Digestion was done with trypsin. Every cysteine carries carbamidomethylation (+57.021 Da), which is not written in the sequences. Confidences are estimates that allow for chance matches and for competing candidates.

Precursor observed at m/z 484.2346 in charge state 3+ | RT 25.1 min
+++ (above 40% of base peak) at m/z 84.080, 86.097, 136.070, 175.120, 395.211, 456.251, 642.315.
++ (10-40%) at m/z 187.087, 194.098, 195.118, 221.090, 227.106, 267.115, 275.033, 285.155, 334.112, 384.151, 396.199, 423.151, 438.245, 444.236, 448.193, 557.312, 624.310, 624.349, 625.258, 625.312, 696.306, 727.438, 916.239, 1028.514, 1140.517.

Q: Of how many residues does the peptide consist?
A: 13 amino acid residues.

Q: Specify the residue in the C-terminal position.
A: Arginine, i.e. R.

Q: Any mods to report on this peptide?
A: None to report.

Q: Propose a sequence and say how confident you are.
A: IARDEGLADDGYR - 99%

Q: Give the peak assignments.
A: 86.097: Imm-L/I, 175.120: y1, 221.090: GY internal, 395.211: y3, 396.199: y7-H2O^2+, 438.245: b4-H2O, 456.251: b4, 624.310: b6-H2O, 625.258: y5, 625.312: b6-NH3, 642.315: b6, 696.306: y6

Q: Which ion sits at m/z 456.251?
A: The peak at m/z 456.251 is assigned to b4, which represents the first 4 residues (IARD), charge 1+.

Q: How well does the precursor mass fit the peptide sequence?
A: The mass error is -2.0 ppm, as the calculated m/z is 484.2355.

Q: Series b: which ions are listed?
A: b4 and b6.

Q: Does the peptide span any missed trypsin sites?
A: The chain stayed uncut after R3, which makes 1.